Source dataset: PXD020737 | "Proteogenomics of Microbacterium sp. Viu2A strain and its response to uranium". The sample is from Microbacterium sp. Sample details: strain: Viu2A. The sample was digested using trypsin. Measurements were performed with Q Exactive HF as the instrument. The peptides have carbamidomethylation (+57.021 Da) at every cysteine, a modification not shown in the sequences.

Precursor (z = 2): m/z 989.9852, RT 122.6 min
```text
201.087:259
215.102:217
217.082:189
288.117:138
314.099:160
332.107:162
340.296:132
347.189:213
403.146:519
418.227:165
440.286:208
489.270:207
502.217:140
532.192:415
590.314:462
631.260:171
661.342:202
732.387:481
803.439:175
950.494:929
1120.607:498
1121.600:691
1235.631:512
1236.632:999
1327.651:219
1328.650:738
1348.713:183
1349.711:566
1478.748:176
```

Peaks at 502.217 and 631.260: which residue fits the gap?
The gap is 129.043, which matches glutamate (E), residue mass 129.043.

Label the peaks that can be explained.
347.189  y3+ +AEK
418.227  y4+ +A
489.270  y5+ +A
590.314  y6+ +T
661.342  y7+ +A
732.387  y8+ +A
803.439  y9+ +A
950.494  y10+ +F
1120.607  y12+ +GI
1235.631  y13+ +D
1348.713  y14+ +L
215.102  b2+ +VD
502.217  b5+ +TDA
631.260  b6+ +E
201.087  internal AE
217.082  internal DT
288.117  internal TDA
314.099  internal DTD-H2O
332.107  internal DTD
403.146  internal DTDA

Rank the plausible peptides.
VDTDAELDGIFAAATAAAEK (prob. 0.99)

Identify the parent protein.
L-glutamate gamma-semialdehyde dehydrogenase (MLI01_22490, A0A4Y4BAM9, Microbacterium maritypicum), residues 524 to 543 (shared; other genes: 2).